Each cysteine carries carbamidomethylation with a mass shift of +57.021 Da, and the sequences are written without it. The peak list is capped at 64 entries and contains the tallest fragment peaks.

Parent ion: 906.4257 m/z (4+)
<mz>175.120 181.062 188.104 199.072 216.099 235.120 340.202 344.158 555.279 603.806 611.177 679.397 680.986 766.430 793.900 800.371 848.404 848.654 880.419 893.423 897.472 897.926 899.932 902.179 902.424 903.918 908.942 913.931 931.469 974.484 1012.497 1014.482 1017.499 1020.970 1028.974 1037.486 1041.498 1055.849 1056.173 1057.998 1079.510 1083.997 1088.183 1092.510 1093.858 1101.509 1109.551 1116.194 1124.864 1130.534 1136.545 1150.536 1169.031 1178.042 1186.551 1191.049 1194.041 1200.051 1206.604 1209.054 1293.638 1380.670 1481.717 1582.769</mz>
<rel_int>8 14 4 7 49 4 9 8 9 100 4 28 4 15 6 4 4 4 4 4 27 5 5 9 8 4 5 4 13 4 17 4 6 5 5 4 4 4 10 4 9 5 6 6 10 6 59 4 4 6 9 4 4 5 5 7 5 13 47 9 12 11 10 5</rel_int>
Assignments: none
Match: unassigned

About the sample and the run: Proteins were proteolysed with trypsin. Data were collected with HCD fragmentation on Orbitrap Exploris 480.